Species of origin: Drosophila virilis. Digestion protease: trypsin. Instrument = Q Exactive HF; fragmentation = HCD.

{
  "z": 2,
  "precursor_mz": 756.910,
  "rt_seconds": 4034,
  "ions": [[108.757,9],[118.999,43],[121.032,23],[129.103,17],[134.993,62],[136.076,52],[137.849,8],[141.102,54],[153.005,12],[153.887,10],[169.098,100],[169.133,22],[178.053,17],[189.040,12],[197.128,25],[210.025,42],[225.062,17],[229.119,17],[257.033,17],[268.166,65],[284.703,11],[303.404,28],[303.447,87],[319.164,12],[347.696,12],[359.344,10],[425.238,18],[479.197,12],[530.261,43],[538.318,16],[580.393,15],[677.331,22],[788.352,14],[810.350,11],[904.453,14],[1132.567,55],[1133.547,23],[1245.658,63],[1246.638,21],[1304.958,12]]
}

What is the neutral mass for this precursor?
The m/z less the proton mass (1.00728), all multiplied by 2, is 1511.805 Da.

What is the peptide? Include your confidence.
{"APVIDLVQFGYYK": "secure"}

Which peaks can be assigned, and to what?
y1-18 (129.103), immonium Y (136.076), a2 (141.102), b2 (169.098), int PV-28 (169.133), int PV (197.128), int ID (229.119), b3 (268.166), int PVID (425.238), y4 (530.261), y5 (677.331), y7 (904.453), y9 (1132.567), y10 (1245.658)